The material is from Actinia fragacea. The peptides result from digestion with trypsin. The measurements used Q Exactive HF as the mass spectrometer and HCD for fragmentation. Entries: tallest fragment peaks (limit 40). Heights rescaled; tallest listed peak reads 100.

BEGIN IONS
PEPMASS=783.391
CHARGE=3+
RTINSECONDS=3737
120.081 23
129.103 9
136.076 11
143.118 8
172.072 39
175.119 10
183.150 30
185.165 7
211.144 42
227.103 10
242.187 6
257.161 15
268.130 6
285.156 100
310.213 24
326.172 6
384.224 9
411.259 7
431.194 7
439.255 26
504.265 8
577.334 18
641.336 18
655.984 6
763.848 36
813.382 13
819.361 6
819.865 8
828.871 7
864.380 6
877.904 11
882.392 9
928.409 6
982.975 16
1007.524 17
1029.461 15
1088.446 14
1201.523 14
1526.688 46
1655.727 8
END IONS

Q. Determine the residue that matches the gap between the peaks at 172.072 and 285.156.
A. It works out to 113.084, which fits leucine or isoleucine (L/I) (residue mass 113.084).

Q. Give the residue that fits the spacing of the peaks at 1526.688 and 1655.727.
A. Delta = 129.039; match: glutamate (E) (residue mass 129.043).

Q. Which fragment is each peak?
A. 175.119 y1; 641.336 y5; 813.382 y7; 928.409 y8; 1088.446 y9; 1201.523 y10; 1526.688 y13; 763.848 y13++; 1655.727 y14; 877.904 y15++; 982.975 y17++; 172.072 b2; 285.156 b3; 384.224 b4; 819.361 y14-H2O++; 819.865 y14-NH3++; 268.130 b3-NH3; 577.334 b6-NH3; 257.161 a3; 183.150 PI-CO internal; 211.144 PI internal; 227.103 EP internal; 310.213 IVP internal; 326.172 VEP internal; 439.255 PIVE internal

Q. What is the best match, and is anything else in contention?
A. NGIVPIVEPEVLC[Carbamidomethyl]DGDHSLER
Estimated probability: 99%

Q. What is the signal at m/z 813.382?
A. m/z 813.382: y7, the last 7 residues (GDHSLER), charge 1+.

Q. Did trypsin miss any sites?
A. Zero missed sites.

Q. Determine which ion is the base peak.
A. At m/z 285.156: b3, corresponding to the first 3 residues (NGI), charge 1+.